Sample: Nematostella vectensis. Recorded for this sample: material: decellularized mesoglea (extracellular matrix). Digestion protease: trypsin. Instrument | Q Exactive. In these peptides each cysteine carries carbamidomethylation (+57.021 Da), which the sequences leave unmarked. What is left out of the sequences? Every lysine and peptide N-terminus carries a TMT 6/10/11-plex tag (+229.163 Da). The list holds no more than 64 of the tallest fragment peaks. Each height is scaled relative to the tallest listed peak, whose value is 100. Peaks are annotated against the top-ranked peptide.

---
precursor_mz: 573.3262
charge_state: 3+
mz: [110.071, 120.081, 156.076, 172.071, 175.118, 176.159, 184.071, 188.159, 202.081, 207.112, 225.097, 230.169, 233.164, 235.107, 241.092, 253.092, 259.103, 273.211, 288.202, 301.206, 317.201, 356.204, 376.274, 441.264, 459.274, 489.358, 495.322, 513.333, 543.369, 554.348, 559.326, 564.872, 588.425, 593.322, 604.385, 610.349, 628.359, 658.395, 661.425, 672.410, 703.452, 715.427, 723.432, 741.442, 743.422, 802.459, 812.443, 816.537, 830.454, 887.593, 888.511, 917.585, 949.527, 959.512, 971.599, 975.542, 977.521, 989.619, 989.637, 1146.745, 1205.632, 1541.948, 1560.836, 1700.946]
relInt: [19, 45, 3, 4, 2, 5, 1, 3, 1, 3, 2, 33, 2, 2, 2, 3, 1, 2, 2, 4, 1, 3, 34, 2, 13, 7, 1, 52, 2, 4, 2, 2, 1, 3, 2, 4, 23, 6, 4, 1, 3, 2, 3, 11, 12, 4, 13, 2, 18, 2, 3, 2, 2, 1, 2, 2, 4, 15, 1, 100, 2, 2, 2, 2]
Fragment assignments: 376.27 = y1 +K, 513.33 = y2 +H, 628.36 = y3 +D, 741.44 = y4 +L, 888.51 = y5 +F, 975.54 = y6 +S, 301.21 = b1 +A, 459.27 = b3 +AS, 743.42 = b6 +LGN, 830.45 = b7 +S, 977.52 = b8 +F, 1205.63 = b10 +LD, 495.32 = y2-H2O, 610.35 = y3-H2O, 723.43 = y4-H2O, 441.26 = b3-H2O, 554.35 = b4-H2O, 812.44 = b7-H2O, 959.51 = b8-H2O, 273.21 = a1, 715.43 = a6, 802.46 = a7, 949.53 = a8, 172.07 = internal GN, 184.07 = internal NS-H2O, 202.08 = internal NS, 207.11 = internal SF-CO, 225.10 = internal DH-CO, 235.11 = internal SF, 241.09 = internal GNS-H2O, 253.09 = internal DH, 259.10 = internal GNS, 110.07 = immonium H, 120.08 = immonium F, 230.17 = intact tag
Best candidate: AASLGNSFLDHK - 0.99
Precursor error: +0.2 ppm; Intensity explained: 65%; Backbone bonds with an ion: 8 of 11; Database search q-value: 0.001; Protein's organism: Nematostella vectensis; Order not fixed by the main ion series: A2-S3, L4-N6